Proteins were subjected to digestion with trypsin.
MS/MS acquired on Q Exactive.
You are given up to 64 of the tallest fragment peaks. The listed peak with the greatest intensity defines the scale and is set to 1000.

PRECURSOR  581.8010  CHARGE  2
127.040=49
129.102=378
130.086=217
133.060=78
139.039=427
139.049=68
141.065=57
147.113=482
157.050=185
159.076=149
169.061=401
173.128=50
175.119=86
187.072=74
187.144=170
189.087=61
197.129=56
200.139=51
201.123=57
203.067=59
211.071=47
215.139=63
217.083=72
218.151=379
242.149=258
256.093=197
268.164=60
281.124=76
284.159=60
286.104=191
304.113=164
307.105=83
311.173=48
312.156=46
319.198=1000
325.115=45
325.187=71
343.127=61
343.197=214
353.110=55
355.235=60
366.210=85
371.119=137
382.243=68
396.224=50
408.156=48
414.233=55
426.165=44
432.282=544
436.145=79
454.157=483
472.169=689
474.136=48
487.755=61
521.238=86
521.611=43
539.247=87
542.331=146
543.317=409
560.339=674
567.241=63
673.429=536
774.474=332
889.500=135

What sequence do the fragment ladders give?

Precursor m/z 581.8010 at 2+ works out to 1161.587 Da neutral mass.

With water plus a proton (19.018) as the starting point, the y ladder from the C-terminus reads:
y1 147.113: +128.095 = K
y2 218.151: +71.038 = A
y3 319.198: +101.047 = T
y4 432.282: +113.084 = L/I
y5 560.339: +128.057 = Q
y6 673.429: +113.090 = L/I
y7 774.474: +101.045 = T
y8 889.500: +115.026 = D
Delta mass, final y ion to intact peptide (MH+): 273.09 = a gap that fits S + W (order open)

So far the sequence reads [273.09 Da]DTLQLTAK, with masses in place of the unread parts. I and L are not distinguished.

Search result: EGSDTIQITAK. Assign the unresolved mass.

The gap of 273.09 is EGS, calculated 273.096.
The whole peptide comes to 1161.588 Da, against 1161.587 measured.

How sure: 99%
Fragment ions:
129.102 → y1-H2O
130.086 → y1-NH3
147.113 → y1
159.076 → a2
169.061 → b2-H2O
187.072 → b2
187.144 → internal-TI-CO
189.087 → internal-DT-CO
197.129 → internal-TI-H2O
200.139 → y2-H2O
201.123 → y2-NH3
203.067 → internal-SD
215.139 → internal-TI
217.083 → internal-DT
218.151 → y2
242.149 → internal-IQ
256.093 → b3-H2O
286.104 → internal-SDT-H2O
304.113 → internal-SDT
319.198 → y3
325.187 → internal-TIQ-H2O
343.197 → internal-TIQ
355.235 → internal-IQI
371.119 → b4-H2O
414.233 → internal-QITA
432.282 → y4
472.169 → b5-H2O
542.331 → y5-H2O
543.317 → y5-NH3
560.339 → y5
673.429 → y6
774.474 → y7
889.500 → y8